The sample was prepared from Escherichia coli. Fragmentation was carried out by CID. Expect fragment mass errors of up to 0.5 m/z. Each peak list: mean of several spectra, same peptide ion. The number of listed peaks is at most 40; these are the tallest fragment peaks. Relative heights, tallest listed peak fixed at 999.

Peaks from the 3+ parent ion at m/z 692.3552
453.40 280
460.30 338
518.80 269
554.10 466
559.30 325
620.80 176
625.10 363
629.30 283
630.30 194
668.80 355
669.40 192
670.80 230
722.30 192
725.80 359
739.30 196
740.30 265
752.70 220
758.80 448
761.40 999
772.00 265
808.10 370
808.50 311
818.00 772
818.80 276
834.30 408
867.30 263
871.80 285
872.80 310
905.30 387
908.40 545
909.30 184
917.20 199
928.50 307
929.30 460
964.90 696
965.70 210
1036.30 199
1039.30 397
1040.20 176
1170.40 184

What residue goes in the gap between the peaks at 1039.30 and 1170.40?
A residue mass of 131.04, that of methionine (M), matches the observed gap of 131.10.

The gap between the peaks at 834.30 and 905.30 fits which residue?
Difference 71.00, in line with alanine (A) (residue mass 71.04).

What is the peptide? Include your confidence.
IEVVIANNDAMAM[Oxidation]GAVEALK - good

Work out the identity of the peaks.
460.30 is y4, 559.30 is y5, 834.30 is y8, 905.30 is y9, 453.40 is y9^2, 1036.30 is y10, 518.80 is y10^2, 668.80 is y13^2, 725.80 is y14^2, 761.40 is y15^2, 818.00 is y16^2, 867.30 is y17^2, 917.20 is y18^2, 625.10 is b6, 739.30 is b7, 1039.30 is b10, 1170.40 is b11, 758.80 is b15^2, 808.10 is b16^2, 872.80 is b17^2, 908.40 is b18^2, 964.90 is b19^2, 722.30 is b7-17, 554.10 is y11^2 or b5, 1040.20 is b10 isotope

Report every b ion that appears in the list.
b6, b7, b10, b11, b15, b16, b17, b18 and b19.

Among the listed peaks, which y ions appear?
y4, y5, y8, y9, y10, y13, y14, y15, y16, y17 and y18.

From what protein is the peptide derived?
D-galactose/methyl-galactoside binding periplasmic protein MglB (mglB, P0AEE5), residues 227 to 246.

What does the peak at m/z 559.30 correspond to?
Ion y5 is the peak at m/z 559.30: the last 5 residues (VEALK), charge 1+.